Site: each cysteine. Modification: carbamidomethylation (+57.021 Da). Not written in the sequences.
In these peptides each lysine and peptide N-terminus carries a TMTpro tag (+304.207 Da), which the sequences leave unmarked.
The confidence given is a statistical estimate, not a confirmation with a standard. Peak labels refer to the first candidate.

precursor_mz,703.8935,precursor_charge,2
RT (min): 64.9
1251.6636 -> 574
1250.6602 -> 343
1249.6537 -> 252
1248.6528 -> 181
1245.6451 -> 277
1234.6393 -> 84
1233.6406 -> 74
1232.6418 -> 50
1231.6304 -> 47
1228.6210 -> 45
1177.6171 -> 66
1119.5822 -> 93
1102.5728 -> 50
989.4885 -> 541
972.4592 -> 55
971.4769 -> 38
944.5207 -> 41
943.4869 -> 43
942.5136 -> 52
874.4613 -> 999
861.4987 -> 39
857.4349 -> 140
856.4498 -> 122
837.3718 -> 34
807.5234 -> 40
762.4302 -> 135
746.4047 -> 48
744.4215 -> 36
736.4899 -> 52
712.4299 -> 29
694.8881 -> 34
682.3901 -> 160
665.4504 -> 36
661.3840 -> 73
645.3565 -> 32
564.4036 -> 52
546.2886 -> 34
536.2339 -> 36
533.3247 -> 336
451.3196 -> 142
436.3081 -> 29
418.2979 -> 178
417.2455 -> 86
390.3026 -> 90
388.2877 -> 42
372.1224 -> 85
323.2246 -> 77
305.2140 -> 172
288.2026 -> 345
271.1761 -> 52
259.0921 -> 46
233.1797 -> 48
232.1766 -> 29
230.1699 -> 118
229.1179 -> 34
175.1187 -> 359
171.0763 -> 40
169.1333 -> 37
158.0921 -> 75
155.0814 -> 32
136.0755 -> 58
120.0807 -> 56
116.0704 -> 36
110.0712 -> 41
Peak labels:
y1-NH3	158.0921
y1	175.1187
int. VE	229.1179
int. EE	259.0921
y2-NH3	271.1761
y2	288.2026
whole tag	305.2140
a1	390.3026
y3	417.2455
b1	418.2979
b2	533.3247
y4	546.2886
y5	645.3565
b3	661.3840
precursor-H2O++	694.8881
b4-H2O	744.4215
y6	746.4047
b4	762.4302
y7-H2O	856.4498
y7-NH3	857.4349
b5	861.4987
y7	874.4613
y8-H2O	971.4769
y8-NH3	972.4592
y8	989.4885
b7	1119.5822
Call: IDQTVEELR
Confidence: 99%
Modifications: only the fixed ones; Chemical formula: C54[13C]7H104N14[15N]2O21; Precursor error: -0.9 ppm; Bond coverage: 8 of 8; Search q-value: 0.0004; From protein: Apolipoprotein A-IV (APOA4, P06727); Protein's organism: Homo sapiens; Observed mass: 1405.772 Da

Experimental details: Species of origin: Homo sapiens. The proteins were cleaved with trypsin. Acquired on Orbitrap Exploris 480 with HCD.